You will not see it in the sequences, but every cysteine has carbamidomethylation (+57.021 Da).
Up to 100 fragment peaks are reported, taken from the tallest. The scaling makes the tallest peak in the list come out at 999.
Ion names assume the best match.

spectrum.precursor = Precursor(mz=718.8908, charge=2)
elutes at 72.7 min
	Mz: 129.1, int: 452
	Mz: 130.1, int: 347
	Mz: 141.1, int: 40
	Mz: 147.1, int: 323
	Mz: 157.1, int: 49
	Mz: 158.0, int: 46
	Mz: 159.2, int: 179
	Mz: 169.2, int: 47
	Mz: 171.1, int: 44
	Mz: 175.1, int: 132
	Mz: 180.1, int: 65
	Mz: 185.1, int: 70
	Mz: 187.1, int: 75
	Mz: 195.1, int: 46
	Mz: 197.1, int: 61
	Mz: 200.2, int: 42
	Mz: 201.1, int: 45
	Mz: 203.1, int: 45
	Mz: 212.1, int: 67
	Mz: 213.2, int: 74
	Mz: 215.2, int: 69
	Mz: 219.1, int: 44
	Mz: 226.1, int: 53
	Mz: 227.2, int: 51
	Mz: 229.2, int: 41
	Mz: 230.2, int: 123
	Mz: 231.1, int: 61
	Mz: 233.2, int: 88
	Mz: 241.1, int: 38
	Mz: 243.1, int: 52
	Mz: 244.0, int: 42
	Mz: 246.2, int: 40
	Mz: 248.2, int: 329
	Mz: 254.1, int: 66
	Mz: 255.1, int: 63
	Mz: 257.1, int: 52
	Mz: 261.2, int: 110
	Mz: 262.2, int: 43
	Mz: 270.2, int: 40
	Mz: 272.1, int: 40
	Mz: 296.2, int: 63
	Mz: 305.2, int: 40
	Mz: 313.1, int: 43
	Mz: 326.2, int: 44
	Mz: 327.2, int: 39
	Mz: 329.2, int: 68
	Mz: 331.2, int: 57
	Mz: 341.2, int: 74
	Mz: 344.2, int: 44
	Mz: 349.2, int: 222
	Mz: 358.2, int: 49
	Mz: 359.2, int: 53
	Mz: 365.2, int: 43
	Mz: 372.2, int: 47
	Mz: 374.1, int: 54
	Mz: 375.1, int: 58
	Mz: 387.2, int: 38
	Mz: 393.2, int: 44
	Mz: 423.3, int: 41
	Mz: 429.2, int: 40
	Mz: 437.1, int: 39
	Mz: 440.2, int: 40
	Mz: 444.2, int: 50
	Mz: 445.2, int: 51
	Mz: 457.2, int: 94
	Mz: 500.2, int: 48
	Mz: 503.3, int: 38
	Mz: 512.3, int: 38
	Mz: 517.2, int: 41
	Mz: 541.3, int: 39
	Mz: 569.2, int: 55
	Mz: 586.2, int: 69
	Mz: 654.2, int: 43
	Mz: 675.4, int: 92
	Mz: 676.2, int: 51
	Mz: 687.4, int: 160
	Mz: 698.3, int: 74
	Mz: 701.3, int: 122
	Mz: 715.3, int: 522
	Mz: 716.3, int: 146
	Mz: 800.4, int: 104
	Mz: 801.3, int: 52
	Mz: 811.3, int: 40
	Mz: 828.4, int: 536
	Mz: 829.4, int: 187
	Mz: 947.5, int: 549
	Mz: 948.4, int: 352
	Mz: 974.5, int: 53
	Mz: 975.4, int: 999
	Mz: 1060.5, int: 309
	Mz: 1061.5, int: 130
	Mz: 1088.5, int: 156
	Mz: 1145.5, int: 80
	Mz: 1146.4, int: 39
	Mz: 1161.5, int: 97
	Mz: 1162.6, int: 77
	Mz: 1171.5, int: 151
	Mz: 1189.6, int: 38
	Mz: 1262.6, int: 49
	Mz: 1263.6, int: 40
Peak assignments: 147.1 -> y1 +K, 248.2 -> y2 +T, 349.2 -> y3 +T, 675.4 -> y11++, 187.1 -> b2 +SV, 457.2 -> b4 +NR, 586.2 -> b5 +E, 715.3 -> b6 +E, 828.4 -> b7 +L, 975.4 -> b8 +F, 1088.5 -> b9 +I, 1189.6 -> b10 +T, 129.1 -> y1-H2O, 230.2 -> y2-H2O, 331.2 -> y3-H2O, 445.2 -> y4-NH3, 169.2 -> b2-H2O, 440.2 -> b4-NH3, 569.2 -> b5-NH3, 698.3 -> b6-NH3, 811.3 -> b7-NH3, 1171.5 -> b10-H2O, 159.2 -> a2, 429.2 -> a4, 687.4 -> a6, 800.4 -> a7, 947.5 -> a8, 1161.5 -> a10, 1262.6 -> a11, 716.3 -> b6 isotope, 829.4 -> b7 isotope
Sequence: SVNREELFITTK
Probability: 99%
PTMs: none
Chemical formula: C63H105N17O21
Calculated monoisotopic mass: 1435.7671 Da
Cleavages seen: 10 of 11
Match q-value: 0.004
Protein match: Methylglyoxal reductase DkgA (dkgA, Q8XBT6)
Species: Escherichia coli
Peptide ends: one end was not made by the enzyme

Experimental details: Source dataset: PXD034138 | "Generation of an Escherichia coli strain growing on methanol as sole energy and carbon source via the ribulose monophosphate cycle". Organism(s): Escherichia coli. The sample: material: cells. Proteins were subjected to digestion with trypsin. MS instrument: Orbitrap Fusion Lumos. Fragment masses are of low resolution, good to about 0.5 m/z.